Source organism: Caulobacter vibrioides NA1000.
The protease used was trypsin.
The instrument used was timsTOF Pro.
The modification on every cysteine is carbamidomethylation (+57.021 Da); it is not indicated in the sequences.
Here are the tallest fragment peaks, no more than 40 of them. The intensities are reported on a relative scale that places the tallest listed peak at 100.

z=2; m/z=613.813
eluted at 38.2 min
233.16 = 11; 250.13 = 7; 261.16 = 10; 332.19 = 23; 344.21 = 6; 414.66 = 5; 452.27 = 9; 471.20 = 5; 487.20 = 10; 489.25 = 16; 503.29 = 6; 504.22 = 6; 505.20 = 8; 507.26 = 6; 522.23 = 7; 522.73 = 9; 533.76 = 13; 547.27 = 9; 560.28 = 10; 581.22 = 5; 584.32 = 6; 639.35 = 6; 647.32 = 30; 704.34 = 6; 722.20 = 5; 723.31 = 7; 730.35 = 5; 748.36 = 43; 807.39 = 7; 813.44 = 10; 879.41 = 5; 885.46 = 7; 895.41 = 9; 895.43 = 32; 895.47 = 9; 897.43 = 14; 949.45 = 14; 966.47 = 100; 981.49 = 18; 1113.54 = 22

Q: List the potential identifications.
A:
1. IFAFTSANMPK (confidence 99%)

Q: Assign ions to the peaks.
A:
a2	233.16
b2	261.16
b3	332.19
y4	489.25
y5	560.28
y6	647.32
y7-H2O	730.35
y7	748.36
y8	895.43
y9-NH3	949.45
y9	966.47
y10	1113.54

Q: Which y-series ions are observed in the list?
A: y4, y5, y6, y7, y8, y9 and y10.

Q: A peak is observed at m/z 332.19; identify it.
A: The ion at m/z 332.19 is b3, corresponding to the first 3 residues (IFA), charge 1+.

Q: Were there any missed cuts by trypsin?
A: None were missed.